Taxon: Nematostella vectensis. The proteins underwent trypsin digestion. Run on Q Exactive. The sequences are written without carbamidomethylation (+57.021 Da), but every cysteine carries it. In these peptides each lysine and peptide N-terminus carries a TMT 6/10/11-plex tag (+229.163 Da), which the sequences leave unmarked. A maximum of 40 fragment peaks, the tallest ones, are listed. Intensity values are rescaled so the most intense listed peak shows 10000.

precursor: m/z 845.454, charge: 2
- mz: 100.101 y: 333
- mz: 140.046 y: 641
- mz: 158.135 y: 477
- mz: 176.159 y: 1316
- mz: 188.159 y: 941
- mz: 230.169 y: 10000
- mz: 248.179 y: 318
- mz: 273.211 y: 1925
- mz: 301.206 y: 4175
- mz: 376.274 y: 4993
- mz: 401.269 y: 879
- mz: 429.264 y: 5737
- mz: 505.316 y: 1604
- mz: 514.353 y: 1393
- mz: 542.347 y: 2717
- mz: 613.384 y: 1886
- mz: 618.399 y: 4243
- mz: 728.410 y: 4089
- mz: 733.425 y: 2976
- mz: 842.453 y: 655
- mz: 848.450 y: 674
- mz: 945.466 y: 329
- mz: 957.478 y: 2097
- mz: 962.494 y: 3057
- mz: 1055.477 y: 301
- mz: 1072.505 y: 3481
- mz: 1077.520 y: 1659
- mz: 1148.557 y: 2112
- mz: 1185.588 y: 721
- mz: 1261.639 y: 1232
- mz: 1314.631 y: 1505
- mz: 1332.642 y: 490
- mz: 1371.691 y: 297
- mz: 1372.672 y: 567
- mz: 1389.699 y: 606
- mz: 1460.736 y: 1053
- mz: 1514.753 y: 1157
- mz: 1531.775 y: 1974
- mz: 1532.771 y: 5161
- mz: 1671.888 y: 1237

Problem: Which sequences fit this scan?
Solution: AQLADNDDLEK [99%]

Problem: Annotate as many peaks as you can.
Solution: 230.17: intact tag, 273.21: a1, 301.21: b1, 376.27: y1, 401.27: a2, 429.26: b2, 505.32: y2, 514.35: a3, 542.35: b3, 613.38: b4, 618.40: y3, 728.41: b5, 733.43: y4, 842.45: b6, 848.45: y5, 945.47: y6-NH3, 957.48: b7, 962.49: y6, 1055.48: b8-NH3, 1072.51: b8, 1077.52: y7, 1148.56: y8, 1185.59: b9, 1261.64: y9, 1314.63: b10, 1371.69: y10-H2O, 1372.67: y10-NH3, 1389.70: y10

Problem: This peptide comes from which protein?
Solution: Uncharacterized protein (NEMVEDRAFT_v1g246748, A7SQE6), residues 409 to 419.

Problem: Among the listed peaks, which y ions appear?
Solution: y1, y2, y3, y4, y5, y6, y7, y8, y9 and y10.